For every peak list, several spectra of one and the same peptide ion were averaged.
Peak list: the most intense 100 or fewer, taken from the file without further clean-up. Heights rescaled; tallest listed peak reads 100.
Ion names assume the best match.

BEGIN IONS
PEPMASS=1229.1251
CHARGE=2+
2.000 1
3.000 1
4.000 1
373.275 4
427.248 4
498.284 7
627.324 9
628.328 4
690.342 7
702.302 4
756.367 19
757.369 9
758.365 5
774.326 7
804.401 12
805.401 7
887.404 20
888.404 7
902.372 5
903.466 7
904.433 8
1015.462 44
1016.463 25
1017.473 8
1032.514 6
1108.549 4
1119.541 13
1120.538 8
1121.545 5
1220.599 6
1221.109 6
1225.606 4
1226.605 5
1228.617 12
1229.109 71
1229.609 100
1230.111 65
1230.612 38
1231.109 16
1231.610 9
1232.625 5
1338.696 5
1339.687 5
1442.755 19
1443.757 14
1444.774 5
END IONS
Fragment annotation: 373.275 y3; 804.401 y7; 903.466 y8; 1032.514 y9; 1119.541 y10; 1442.755 y13; 427.248 b4; 498.284 b5; 627.324 b6; 756.367 b7; 887.404 b8; 1015.462 b9; 1225.606 b11; 1338.696 b12; 1220.599 prec-NH3++; 1229.109 prec++; 628.328 b6 isotope; 757.369 b7 isotope; 758.365 b7 2nd isotope; 805.401 y7 isotope; 888.404 b8 isotope; 1016.463 b9 isotope; 1017.473 b9 2nd isotope; 1120.538 y10 isotope; 1121.545 y10 2nd isotope; 1221.109 prec-NH3++ isotope; 1226.605 b11 isotope; 1229.609 prec++ isotope; 1230.111 prec++ 2nd isotope; 1230.612 prec++ 3rd isotope; 1339.687 b12 isotope; 1443.757 y13 isotope; 1444.774 y13 2nd isotope
Top candidate: IEALAEEMQPLLSEVNDSDLLK (prob. 0.99)
Mods: none; Formula: C106H177N25O39S; Bonds covered: 12 of 21; Stretches of unproven order: I1-L4, P10-L11, N16-D19, L20-K22

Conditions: Organism(s): Zea mays. Spectra were acquired by CID fragmentation.